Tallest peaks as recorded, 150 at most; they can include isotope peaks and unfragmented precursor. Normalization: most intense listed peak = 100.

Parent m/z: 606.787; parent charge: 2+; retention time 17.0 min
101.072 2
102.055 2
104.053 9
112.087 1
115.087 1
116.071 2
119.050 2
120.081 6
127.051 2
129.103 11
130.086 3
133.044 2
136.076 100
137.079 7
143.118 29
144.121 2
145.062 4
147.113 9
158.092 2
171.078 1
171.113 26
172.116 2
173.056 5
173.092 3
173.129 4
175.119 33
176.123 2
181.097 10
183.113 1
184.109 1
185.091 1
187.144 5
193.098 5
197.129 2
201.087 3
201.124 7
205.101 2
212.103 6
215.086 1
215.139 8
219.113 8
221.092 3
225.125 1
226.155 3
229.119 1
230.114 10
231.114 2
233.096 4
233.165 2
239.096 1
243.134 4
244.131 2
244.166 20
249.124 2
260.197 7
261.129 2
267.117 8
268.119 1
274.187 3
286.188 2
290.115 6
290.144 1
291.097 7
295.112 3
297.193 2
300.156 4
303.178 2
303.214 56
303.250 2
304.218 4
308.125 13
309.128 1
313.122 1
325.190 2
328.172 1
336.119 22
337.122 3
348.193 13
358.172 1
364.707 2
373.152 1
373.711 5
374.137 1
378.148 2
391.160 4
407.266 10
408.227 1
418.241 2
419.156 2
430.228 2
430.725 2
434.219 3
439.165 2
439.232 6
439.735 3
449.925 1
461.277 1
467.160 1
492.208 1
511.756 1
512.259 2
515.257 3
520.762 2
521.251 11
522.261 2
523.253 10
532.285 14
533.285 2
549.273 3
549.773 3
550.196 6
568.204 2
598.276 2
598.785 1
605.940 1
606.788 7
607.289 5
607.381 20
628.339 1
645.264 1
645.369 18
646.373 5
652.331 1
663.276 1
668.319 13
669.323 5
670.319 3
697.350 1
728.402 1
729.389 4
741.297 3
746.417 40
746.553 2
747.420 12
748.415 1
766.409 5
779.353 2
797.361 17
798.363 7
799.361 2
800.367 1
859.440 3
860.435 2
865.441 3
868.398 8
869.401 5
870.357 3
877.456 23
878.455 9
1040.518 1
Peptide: N(deam)GYMTINDKR
Reliability: confident
PTMs: deamidation on N1
Elemental formula: C50H81N15O18S
Theoretical neutral mass: 1211.5605 Da
Share of listed intensity explained: 55%
Bonds covered: 9 of 9
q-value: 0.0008
Source protein: Beta-2-glycoprotein 1 (APOH, C0H7U1)
Protein positions: 215-224
Organism: Salmo salar
Precursor neutral mass: 1211.559 Da
Stretches of unproven order: none
Ions assigned:
136.076 → imm Y
303.214 → y2+
746.417 → y6+
175.119 → y1+
877.456 → y7+
336.119 → b3+
645.369 → y5+
532.285 → y4+
308.125 → a3+
747.420 → y6+ iso1
104.053 → imm M
878.455 → y7+ iso1
215.139 → int(TI)
267.117 → int(YM-CO)
606.788 → precursor++
137.079 → imm Y iso1
439.232 → y7++
550.196 → b5-H2O+
373.711 → y6++
646.373 → y5+ iso1
173.056 → b2+
187.144 → int(TI-CO)
193.098 → int(GY-CO)
607.289 → precursor++ iso1
304.218 → y2+ iso1
729.389 → y6-NH3+
145.062 → a2+
233.096 → int(MT)
439.735 → y7++ iso1
549.773 → y9++ iso1
295.112 → int(YM)
549.273 → y9++
515.257 → y4-NH3+
859.440 → y7-H2O+
221.092 → int(GY)
337.122 → b3+ iso1
158.092 → y1-NH3+
418.241 → y3+
533.285 → y4+ iso1
520.762 → y8++
197.129 → int(TI-H2O)
439.165 → a4+
598.276 → precursor-NH3++
286.188 → y2-NH3+
205.101 → int(MT-CO)
430.228 → y7-H2O++
364.707 → y6-H2O++
244.131 → int(DK)
176.123 → y1+ iso1
568.204 → b5+
728.402 → y6-H2O+
112.087 → imm R-NH3
215.086 → int(MT-H2O)
628.339 → y5-NH3+
663.276 → b6-H2O+
268.119 → int(YM-CO) iso1
467.160 → b4+
511.756 → y8-H2O++
1040.518 → y8+
358.172 → int(NDK)
309.128 → a3+ iso1

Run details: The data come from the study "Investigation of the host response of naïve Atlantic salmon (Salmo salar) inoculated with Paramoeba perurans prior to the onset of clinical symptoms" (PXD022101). The material is from Salmo salar. Sample conditions: material: blood serum. Enzyme used for proteolysis: trypsin. Instrument used: Q Exactive. Fragmentation used: HCD.